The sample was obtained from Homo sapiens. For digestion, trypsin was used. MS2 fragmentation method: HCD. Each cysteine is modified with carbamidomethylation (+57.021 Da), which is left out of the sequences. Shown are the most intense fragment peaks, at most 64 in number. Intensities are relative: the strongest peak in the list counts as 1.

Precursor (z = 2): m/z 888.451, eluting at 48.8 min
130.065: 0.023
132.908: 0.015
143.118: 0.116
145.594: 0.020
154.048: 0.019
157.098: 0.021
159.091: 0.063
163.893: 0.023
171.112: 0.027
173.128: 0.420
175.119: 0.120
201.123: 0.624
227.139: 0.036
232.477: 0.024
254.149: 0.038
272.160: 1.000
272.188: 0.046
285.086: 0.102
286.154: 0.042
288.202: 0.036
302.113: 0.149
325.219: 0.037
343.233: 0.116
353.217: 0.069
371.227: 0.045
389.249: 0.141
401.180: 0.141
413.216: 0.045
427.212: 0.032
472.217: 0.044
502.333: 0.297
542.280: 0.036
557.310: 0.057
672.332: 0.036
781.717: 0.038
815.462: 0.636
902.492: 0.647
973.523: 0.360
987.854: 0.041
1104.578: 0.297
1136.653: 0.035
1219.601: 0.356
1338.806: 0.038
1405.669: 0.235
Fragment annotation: {"175.119": "y1 +R", "288.202": "y2 +L", "389.249": "y3 +T", "502.333": "y4 +I", "815.462": "y7 +PTD", "902.492": "y8 +S", "973.523": "y9 +A", "1104.578": "y10 +M", "1219.601": "y11 +D", "1405.669": "y12 +W", "201.123": "b2 +SI", "272.160": "b3 +A", "371.227": "b4 +V", "557.310": "b5 +W", "672.332": "b6 +D", "254.149": "b3-18", "353.217": "b4-18", "173.128": "a2", "343.233": "a4", "143.118": "AV-28 internal", "171.112": "AV internal", "286.154": "VW internal", "302.113": "WD internal", "401.180": "VWD internal", "472.217": "AVWD internal", "159.091": "immonium W"}
Call: SIAVWDMASPTDITLR
Reliability: confident
Chemical formula: C78H126N20O25S
Calculated monoisotopic mass: 1774.8924 Da
Share of listed intensity explained: 91%
Precursor neutral mass: 1774.887 Da
Order taken from the database: S1-I2, P10-D12